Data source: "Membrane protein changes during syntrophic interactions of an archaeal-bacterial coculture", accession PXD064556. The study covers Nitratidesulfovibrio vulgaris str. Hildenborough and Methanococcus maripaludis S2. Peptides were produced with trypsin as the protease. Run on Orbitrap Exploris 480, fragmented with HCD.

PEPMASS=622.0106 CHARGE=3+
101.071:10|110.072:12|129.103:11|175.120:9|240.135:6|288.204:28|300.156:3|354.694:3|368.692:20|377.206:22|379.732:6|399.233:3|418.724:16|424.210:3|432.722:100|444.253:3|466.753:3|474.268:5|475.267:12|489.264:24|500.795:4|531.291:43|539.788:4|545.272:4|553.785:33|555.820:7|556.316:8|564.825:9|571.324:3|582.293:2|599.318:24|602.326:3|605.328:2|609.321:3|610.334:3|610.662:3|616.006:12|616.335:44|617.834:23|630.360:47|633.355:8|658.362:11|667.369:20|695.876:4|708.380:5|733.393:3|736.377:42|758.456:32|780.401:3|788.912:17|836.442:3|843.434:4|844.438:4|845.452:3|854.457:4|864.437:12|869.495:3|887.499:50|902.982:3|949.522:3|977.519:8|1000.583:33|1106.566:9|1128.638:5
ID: RLEAEHQIEKVGGELR [near certain, 99%]
Share of listed intensity explained: 89%
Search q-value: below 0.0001
Taxon: Nitratidesulfovibrio vulgaris
Measured neutral mass: 1863.010 Da
Assigned peaks: {"y1": 175.120, "y2": 288.204, "y4": 474.268, "y5": 531.291, "y6": 630.360, "y7": 758.456, "y7++": 379.732, "y8": 887.499, "y8++": 444.253, "y9": 1000.583, "y9++": 500.795, "y10": 1128.638, "y10++": 564.825, "y11++": 633.355, "y13++": 733.393, "y15++": 854.457, "b3": 399.233, "b5": 599.318, "b6": 736.377, "b6++": 368.692, "b7": 864.437, "b7++": 432.722, "b8": 977.519, "b8++": 489.264, "b9": 1106.566, "b9++": 553.785, "b10++": 617.834, "b11++": 667.369, "b12++": 695.876, "b14++": 788.912, "b15++": 845.452, "y8-H2O": 869.495, "y10-H2O++": 555.820, "y10-NH3++": 556.316, "b5-NH3": 582.293, "b7-NH3++": 424.210, "b9-NH3++": 545.272, "b10-NH3++": 609.321, "b11-H2O++": 658.362, "b14-NH3++": 780.401, "b15-H2O++": 836.442, "a5": 571.324, "a6": 708.380, "a8": 949.522, "parent-H2O+++": 616.006, "parent-NH3+++": 616.335, "int. GEL": 300.156, "Imm-Q": 101.071, "Imm-H": 110.072}